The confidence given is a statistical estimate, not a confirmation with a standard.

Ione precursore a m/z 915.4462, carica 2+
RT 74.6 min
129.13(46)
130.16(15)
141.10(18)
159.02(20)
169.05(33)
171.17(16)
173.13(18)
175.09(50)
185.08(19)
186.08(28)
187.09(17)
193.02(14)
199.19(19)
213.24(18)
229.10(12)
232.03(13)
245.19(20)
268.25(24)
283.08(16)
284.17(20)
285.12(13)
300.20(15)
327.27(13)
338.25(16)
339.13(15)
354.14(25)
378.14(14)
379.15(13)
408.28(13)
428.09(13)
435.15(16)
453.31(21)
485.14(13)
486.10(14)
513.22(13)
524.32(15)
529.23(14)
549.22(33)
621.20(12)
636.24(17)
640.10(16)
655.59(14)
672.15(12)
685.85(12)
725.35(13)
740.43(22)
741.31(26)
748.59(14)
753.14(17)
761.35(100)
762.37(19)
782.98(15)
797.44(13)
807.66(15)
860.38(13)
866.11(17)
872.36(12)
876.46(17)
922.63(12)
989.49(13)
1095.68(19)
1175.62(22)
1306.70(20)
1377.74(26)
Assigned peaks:
b2-NH3 169.05
y1 175.09
b2 186.08
b3 283.08
y2 338.25
b4 354.14
y3 or b5-H2O 435.15
b5 453.31
b6 524.32
y4 549.22
b8-NH3 725.35
y6 761.35
y6 13C 762.37
y7 876.46
y8 989.49
y10 1175.62
y11 1306.70
y12 1377.74
Peptide: ANPAVAMSVIDPDNPYR
Estimated confidence: 99%
Other possibilities: none
PTMs: none
Formula: C79H124N22O26S
Precursor mass error: +0.0 ppm
Residues the ladder does not order: A1-N2, S8-V9, P12-D13, N14-P15

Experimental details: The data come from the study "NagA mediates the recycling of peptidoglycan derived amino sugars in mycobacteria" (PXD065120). The sample under study is from Mycolicibacterium smegmatis. Sample conditions: material: whole cells; medium: Middlebrook 7H9; time: mid-exponential phase (OD600 0.8); genotype: wild type. The protein sample was treated with trypsin for digestion. Which instrument? Orbitrap Fusion. The fragment scans are low resolution (about ±0.5 m/z).